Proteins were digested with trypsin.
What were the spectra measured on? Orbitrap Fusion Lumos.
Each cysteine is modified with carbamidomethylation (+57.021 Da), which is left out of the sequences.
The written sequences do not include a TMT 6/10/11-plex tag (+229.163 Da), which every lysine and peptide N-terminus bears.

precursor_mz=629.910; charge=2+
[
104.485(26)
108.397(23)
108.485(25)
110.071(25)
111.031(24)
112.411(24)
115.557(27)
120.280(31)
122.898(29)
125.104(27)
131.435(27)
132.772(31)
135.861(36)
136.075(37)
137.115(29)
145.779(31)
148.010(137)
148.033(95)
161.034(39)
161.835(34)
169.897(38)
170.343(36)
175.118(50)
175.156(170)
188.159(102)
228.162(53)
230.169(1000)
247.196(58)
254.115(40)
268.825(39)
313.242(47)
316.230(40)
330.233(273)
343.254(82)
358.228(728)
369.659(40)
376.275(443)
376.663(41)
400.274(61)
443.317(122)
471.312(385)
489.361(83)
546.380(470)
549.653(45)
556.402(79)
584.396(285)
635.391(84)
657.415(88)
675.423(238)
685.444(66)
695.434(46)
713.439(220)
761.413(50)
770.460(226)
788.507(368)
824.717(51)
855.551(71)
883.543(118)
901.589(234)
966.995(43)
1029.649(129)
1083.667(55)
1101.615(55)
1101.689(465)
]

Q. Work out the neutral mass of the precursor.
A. 1257.805 Da [(m/z − 1.00728) × 2].

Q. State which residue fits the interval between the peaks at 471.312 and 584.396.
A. The gap amounts to 113.084; the matching residue is leucine or isoleucine (L/I) at residue mass 113.084.

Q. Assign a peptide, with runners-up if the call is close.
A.
  QILEGLK (confidence 99%)

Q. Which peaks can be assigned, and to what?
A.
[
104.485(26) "none"
108.397(23) "none"
108.485(25) "none"
110.071(25) "none"
111.031(24) "none"
112.411(24) "none"
115.557(27) "none"
120.280(31) "none"
122.898(29) "none"
125.104(27) "none"
131.435(27) "none"
132.772(31) "none"
135.861(36) "none"
136.075(37) "none"
137.115(29) "none"
145.779(31) "none"
148.010(137) "none"
148.033(95) "none"
161.034(39) "none"
161.835(34) "none"
169.897(38) "none"
170.343(36) "none"
175.118(50) "none"
175.156(170) "none"
188.159(102) "none"
228.162(53) "none"
230.169(1000) "cleaved tag"
247.196(58) "none"
254.115(40) "none"
268.825(39) "none"
313.242(47) "none"
316.230(40) "none"
330.233(273) "a(1)+"
343.254(82) "none"
358.228(728) "b(1)+"
369.659(40) "none"
376.275(443) "y(1)+"
376.663(41) "none"
400.274(61) "none"
443.317(122) "a(2)+"
471.312(385) "b(2)+"
489.361(83) "y(2)+"
546.380(470) "y(3)+"
549.653(45) "none"
556.402(79) "a(3)+"
584.396(285) "b(3)+"
635.391(84) "none"
657.415(88) "y(4)-H2O+"
675.423(238) "y(4)+"
685.444(66) "a(4)+"
695.434(46) "b(4)-H2O+"
713.439(220) "b(4)+"
761.413(50) "none"
770.460(226) "b(5)+"
788.507(368) "y(5)+"
824.717(51) "none"
855.551(71) "a(6)+"
883.543(118) "b(6)+"
901.589(234) "y(6)+"
966.995(43) "none"
1029.649(129) "none"
1083.667(55) "none"
1101.615(55) "none"
1101.689(465) "none"
]